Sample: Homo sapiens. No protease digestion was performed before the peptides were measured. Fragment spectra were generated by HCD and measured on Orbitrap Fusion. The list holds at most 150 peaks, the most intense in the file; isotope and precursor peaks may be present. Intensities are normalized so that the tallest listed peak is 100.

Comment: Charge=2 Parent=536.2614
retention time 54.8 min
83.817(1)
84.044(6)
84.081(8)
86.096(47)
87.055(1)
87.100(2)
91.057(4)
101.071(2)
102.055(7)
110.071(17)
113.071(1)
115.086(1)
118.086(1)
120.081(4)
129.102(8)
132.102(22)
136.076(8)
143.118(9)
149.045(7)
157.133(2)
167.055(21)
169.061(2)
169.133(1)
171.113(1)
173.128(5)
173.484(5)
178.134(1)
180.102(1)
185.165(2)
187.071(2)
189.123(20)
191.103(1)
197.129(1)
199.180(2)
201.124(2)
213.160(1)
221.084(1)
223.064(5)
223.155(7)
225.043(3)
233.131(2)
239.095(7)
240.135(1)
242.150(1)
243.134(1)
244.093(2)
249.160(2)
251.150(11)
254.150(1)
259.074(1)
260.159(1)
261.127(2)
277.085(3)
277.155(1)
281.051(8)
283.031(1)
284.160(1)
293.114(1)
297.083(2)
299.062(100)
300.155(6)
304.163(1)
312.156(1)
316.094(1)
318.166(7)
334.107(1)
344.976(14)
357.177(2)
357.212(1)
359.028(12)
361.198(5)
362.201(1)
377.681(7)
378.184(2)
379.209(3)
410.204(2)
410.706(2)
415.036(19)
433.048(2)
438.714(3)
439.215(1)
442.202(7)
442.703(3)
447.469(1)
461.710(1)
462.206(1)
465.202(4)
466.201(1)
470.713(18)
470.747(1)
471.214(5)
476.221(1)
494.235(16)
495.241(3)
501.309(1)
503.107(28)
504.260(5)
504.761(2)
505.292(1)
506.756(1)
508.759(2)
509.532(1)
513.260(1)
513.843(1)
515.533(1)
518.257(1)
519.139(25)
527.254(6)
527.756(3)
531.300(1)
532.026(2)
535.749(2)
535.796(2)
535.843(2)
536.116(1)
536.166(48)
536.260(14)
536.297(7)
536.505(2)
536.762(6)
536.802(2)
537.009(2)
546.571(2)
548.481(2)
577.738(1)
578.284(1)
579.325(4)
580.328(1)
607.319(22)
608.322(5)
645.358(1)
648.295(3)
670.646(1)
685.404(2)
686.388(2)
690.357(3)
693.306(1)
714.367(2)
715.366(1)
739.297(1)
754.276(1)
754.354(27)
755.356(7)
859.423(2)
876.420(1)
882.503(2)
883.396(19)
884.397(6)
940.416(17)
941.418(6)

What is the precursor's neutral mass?
Neutral mass = 2 × (m/z − 1.00728) = 1070.508 Da.

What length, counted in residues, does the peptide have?
The peptide has 9 residues.

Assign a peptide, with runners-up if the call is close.
HLQDLM(+15.99)EGL
Confidence: 0.99

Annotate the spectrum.
84.044 [E-18 immonium], 86.096 [L/I immonium], 87.100 [L/I immonium isotope], 101.071 [Q immonium], 102.055 [E immonium], 110.071 [H immonium], 132.102 [y1], 169.061 [EG-18 internal], 171.113 [y2-18], 187.071 [EG internal], 189.123 [y2], 223.155 [a2], 233.131 [LM(+15.99)-28 internal], 242.150 [LQ internal], 244.093 [QD internal], 251.150 [b2], 259.074 [M(+15.99)E-18 internal], 261.127 [LM(+15.99) internal], 277.085 [M(+15.99)E internal], 300.155 [y3-18], 304.163 [b5^2], 316.094 [M(+15.99)EG-18 internal], 318.166 [y3], 334.107 [M(+15.99)EG internal], 357.177 [LQD internal], 361.198 [b3-18], 362.201 [b3-18 isotope], 377.681 [b6^2], 378.184 [b6^2 isotope], 379.209 [b3], 442.202 [b7^2], 442.703 [b7^2 isotope], 461.710 [b8-18^2], 465.202 [y4], 466.201 [y4 isotope], 470.713 [b8^2], 471.214 [b8^2 isotope], 476.221 [b4-18], 494.235 [b4], 495.241 [b4 isotope], 504.260 [precursor-64^2], 504.761 [precursor-64^2 isotope], 527.254 [precursor-18^2], 527.756 [precursor-18^2 isotope], 536.260 [precursor^2], 536.762 [precursor^2 isotope], 578.284 [y5], 579.325 [a5], 580.328 [a5 isotope], 607.319 [b5], 608.322 [b5 isotope], 690.357 [b6-64], 693.306 [y6], 754.354 [b6], 755.356 [b6 isotope], 876.420 [b8-64], 883.396 [b7], 884.397 [b7 isotope], 940.416 [b8], 941.418 [b8 isotope]

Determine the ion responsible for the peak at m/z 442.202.
The peak at m/z 442.202 is the ion b7^2, which here means the first 7 residues (HLQDLME), charge 2+.

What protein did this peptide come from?
DNA topoisomerase 1 (TOP1, P11387), residues 576 to 584.

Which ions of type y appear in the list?
y1, y2, y3, y4, y5 and y6.

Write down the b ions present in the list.
b2, b3, b4, b5, b6, b7 and b8.